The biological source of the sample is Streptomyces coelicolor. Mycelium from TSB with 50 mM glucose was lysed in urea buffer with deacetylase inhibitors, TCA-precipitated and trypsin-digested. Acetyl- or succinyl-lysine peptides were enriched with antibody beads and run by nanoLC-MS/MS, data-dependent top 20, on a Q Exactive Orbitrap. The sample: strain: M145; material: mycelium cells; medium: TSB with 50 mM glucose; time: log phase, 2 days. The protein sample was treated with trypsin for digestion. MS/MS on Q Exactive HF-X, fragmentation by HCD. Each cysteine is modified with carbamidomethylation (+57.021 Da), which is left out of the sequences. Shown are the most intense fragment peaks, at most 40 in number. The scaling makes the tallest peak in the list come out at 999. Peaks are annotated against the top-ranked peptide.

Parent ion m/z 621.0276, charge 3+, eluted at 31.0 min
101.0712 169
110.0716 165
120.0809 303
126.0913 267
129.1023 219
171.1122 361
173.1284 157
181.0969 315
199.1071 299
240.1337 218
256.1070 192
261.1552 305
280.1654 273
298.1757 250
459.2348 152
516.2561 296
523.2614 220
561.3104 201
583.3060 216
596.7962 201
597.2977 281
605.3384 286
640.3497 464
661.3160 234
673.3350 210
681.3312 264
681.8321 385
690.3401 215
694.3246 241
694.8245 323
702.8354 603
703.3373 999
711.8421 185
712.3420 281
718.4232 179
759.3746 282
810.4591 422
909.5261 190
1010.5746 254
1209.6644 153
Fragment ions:
640.3497,y6
810.4591,y7
909.5261,y8
1010.5746,y9
1209.6644,y11
605.3384,y11^2+
718.4232,y13^2+
561.3104,y10-17^2+
101.0712,a2
280.1654,int(PTV-18)
298.1757,int(PTV)
110.0716,immonium H
126.0913,immonium K(ac)-17
Peptide call: GAPTVILAQTVK(ac)GHTLGR (high, 90%)
PTMs: acetylation on K12 | Chemical formula: C82H141N25O24 | Matched intensity: 29% | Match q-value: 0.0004